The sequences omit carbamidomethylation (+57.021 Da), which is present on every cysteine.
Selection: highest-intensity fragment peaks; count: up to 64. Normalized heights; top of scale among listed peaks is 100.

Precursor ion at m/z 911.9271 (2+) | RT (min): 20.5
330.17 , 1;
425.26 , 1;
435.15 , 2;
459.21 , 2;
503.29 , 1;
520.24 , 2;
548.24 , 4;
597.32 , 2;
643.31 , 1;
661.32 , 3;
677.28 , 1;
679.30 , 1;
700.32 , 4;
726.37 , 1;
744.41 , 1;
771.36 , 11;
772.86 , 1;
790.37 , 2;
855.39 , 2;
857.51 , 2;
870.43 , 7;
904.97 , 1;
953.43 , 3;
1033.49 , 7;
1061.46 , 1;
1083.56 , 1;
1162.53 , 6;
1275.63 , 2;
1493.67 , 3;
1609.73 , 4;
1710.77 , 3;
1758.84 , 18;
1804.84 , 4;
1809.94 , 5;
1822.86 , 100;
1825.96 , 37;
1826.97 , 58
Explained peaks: 425.26 (y3); 700.32 (y5); 771.36 (y6); 870.43 (y7); 1033.49 (y8); 1162.53 (y9); 1275.63 (y10); 1493.67 (y12); 855.39 (y14(2+)); 330.17 (b3); 548.24 (b5); 661.32 (b6); 790.37 (b7); 953.43 (b8); 597.32 (b6-CH4SO); 643.31 (b6-H2O); 726.37 (b7-CH4SO)
Proposed peptide: ITDM(+15.99)ALEYVACDLHR - confident, 99%
Modifications: oxidation on M4
Chemical formula: C77H123N21O26S2
Precursor mass error: +0.4 ppm
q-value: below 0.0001
From protein: F-box/LRR-repeat protein 16 (Fbxl16, A2RT62)
Precursor neutral mass: 1821.840 Da
Order not fixed by the main ion series: T2-D3, M4-A5, C11-D12, L13-R15

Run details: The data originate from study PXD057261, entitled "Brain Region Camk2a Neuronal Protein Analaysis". Sample from Mus musculus. The protease here was trypsin. Mass spectrometer used: timsTOF Pro.